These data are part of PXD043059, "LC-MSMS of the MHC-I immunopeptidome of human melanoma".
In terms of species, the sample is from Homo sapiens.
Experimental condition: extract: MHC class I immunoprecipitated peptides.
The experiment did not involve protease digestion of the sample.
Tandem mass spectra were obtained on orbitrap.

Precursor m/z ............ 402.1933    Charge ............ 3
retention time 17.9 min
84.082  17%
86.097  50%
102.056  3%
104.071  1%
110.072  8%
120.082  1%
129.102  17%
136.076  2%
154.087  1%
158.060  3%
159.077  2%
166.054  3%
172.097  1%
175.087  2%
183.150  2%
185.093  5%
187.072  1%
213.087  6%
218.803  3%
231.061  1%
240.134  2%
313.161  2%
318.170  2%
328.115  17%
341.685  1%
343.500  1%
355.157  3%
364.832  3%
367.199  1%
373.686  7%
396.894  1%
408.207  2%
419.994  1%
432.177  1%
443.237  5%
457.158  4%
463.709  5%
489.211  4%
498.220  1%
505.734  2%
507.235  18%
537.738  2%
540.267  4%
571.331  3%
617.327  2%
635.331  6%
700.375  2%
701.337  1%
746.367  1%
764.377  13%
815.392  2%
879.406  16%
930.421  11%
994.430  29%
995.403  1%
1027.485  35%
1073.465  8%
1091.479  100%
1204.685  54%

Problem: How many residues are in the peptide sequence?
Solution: The peptide has 10 residues.

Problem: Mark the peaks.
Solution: 166.054 -> y1 +M[Oxidation], 507.235 -> y4 +GRQ, 635.331 -> y5 +K, 318.170 -> y5^2+, 764.377 -> y6 +E, 879.406 -> y7 +D, 994.430 -> y8 +D, 1091.479 -> y9 +P, 443.237 -> y4-64, 571.331 -> y5-64, 700.375 -> y6-64, 746.367 -> y6-18, 373.686 -> y6-18^2+, 489.211 -> y8-17^2+, 1027.485 -> y9-64, 1073.465 -> y9-18, 537.738 -> y9-17^2+, 183.150 -> a2, 185.093 -> int PD-28, 213.087 -> int PD, 231.061 -> int DD, 328.115 -> int PDD, 457.158 -> int PDDE, 84.082 -> imm(K-17), 86.097 -> imm(L/I), 102.056 -> imm(E)

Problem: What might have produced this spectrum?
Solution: LPDDEKGRQM[Oxidation] 0.99

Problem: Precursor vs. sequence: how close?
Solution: Against the calculated m/z of 402.1924, the error is +2.2 ppm.

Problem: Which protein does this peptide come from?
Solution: Ubiquitin carboxyl-terminal hydrolase 2 (USP2, O75604), residues 390 to 399.

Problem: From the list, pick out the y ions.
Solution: y1, y4, y5, y6, y7, y8 and y9.